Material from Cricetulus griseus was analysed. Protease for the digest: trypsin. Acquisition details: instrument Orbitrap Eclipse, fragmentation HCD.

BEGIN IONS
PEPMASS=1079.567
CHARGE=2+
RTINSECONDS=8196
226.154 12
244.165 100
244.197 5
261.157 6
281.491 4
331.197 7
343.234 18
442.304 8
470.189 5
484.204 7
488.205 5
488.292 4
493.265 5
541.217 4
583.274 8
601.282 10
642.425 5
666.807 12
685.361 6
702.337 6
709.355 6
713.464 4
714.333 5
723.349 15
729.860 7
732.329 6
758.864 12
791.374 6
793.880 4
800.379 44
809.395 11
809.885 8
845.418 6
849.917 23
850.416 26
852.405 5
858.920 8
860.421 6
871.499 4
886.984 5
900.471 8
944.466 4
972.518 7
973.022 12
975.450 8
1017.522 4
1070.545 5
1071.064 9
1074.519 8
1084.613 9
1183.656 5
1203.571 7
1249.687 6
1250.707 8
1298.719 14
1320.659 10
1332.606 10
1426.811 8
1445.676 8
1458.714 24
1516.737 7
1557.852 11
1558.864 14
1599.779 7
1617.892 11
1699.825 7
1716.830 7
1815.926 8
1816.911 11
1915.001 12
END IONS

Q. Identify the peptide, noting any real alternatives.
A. VDGDTIMKDVEEIATVVVPK
Confidence: very strong, 99%

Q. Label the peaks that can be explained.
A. y2-18 = 226.154; y2 = 244.165; y3 = 343.234; y4 = 442.304; b5-18 = 470.189; b5 = 488.205; b6-18 = 583.274; b6 = 601.282; y6 = 642.425; b12^2+ = 666.807; y7 = 713.464; b13-18^2+ = 714.333; b13^2+ = 723.349; b7 = 732.329; b14^2+ = 758.864; b15-18^2+ = 800.379; b15^2+ = 809.395; b16-18^2+ = 849.917; b16-17^2+ = 850.416; b16^2+ = 858.920; b8 = 860.421; y18^2+ = 972.518; y18^2+ isotope = 973.022; b9 = 975.450; prec-18^2+ = 1070.545; prec-17^2+ = 1071.064; b10 = 1074.519; y10 = 1084.613; b11 = 1203.571; y12 = 1298.719; b12 = 1332.606; y13 = 1426.811; b13 = 1445.676; b14 = 1516.737; y14 = 1557.852; y14 isotope = 1558.864; b15-18 = 1599.779; b16-17 = 1699.825; b16 = 1716.830; b17 = 1815.926; b18 = 1915.001

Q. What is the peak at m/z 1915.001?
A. m/z 1915.001 = b18; the first 18 residues (VDGDTIMKDVEEIATVVV), charge 1+.

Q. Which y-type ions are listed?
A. y2, y3, y4, y6, y7, y10, y12, y13, y14 and y18.

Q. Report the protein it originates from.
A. Protein LLP homolog (Llph, G3GY09), residues 35 to 54.